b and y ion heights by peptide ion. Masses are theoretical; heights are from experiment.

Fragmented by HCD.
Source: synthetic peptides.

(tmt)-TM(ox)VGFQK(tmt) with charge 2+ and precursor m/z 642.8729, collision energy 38
[331.218, 999] = b(1)
[376.276, 919] = y(1)
[478.253, 280] = b(2)
[504.334, 529] = y(2)
[577.322, 110] = b(3)
[651.403, 270] = y(3)
[708.424, 819] = y(4)
[781.412, 60] = b(5)
[807.493, 310] = y(5)
[909.470, 50] = b(6)
[954.528, 30] = y(6)

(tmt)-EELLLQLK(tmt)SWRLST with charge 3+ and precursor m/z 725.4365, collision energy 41
[120.066, 60] = y(1)
[207.098, 90] = y(2)
[320.182, 10] = y(3)
[359.213, 460] = b(1)
[476.283, 80] = y(4)
[488.255, 749] = b(2)
[553.830, 50] = y(7)^2
[601.339, 919] = b(3)
[610.372, 80] = y(8)^2
[662.362, 90] = y(5)
[674.401, 80] = y(9)^2
[713.458, 300] = b(8)^2
[714.424, 999] = b(4)
[730.943, 100] = y(10)^2
[749.394, 190] = y(6)
[756.974, 140] = b(9)^2
[787.485, 80] = y(11)^2
[827.508, 380] = b(5)
[844.027, 60] = y(12)^2
[850.013, 90] = b(10)^2
[908.548, 80] = y(13)^2
[928.064, 20] = b(11)^2
[955.566, 220] = b(6)
[1068.650, 80] = b(7)
[1106.652, 80] = y(7)
[1219.736, 70] = y(8)
[1347.795, 90] = y(9)
[1460.879, 70] = y(10)
[1573.963, 20] = y(11)

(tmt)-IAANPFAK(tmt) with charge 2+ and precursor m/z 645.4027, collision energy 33
[343.254, 619] = b(1)
[346.221, 30] = y(4)^2
[376.276, 370] = y(1)
[414.291, 480] = b(2)
[447.313, 240] = y(2)
[485.328, 460] = b(3)
[594.381, 100] = y(3)
[599.371, 889] = b(4)
[691.434, 999] = y(4)
[696.424, 40] = b(5)
[805.477, 330] = y(5)
[843.493, 110] = b(6)
[876.514, 260] = y(6)
[914.530, 100] = b(7)
[947.551, 549] = y(7)

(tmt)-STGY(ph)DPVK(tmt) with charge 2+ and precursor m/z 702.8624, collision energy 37
[317.202, 130] = b(1)
[376.276, 509] = y(1)
[418.250, 80] = b(2)
[475.271, 50] = b(3)
[475.344, 40] = y(2)
[572.397, 999] = y(3)
[687.424, 50] = y(4)
[718.301, 50] = b(4)
[833.328, 619] = b(5)
[930.381, 30] = b(6)
[987.475, 40] = y(6)
[1029.449, 80] = b(7)
[1088.523, 40] = y(7)

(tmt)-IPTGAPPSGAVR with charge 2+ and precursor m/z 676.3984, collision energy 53
[175.119, 999] = y(1)
[274.187, 103] = y(2)
[293.669, 21] = y(6)^2
[342.195, 10] = y(7)^2
[343.254, 824] = b(1)
[345.224, 51] = y(3)
[402.246, 124] = y(4)
[440.307, 21] = b(2)
[489.278, 72] = y(5)
[541.355, 31] = b(3)
[586.331, 113] = y(6)
[598.376, 175] = b(4)
[669.413, 124] = b(5)
[683.383, 196] = y(7)
[754.421, 21] = y(8)
[811.442, 51] = y(9)
[912.490, 31] = y(10)
[1009.543, 72] = y(11)

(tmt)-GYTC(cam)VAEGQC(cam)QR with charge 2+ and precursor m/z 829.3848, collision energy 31
[175.119, 490] = y(1)
[287.192, 350] = b(1)
[303.178, 90] = y(2)
[450.255, 380] = b(2)
[463.208, 100] = y(3)
[551.303, 310] = b(3)
[591.267, 70] = y(4)
[648.288, 999] = y(5)
[711.333, 519] = b(4)
[777.331, 230] = y(6)
[810.402, 669] = b(5)
[848.368, 470] = y(7)
[881.439, 509] = b(6)
[947.436, 180] = y(8)
[1010.481, 749] = b(7)
[1067.503, 100] = b(8)
[1107.467, 220] = y(9)
[1195.562, 170] = b(9)
[1208.515, 230] = y(10)
[1355.592, 70] = b(10)
[1371.578, 130] = y(11)
[1483.651, 90] = b(11)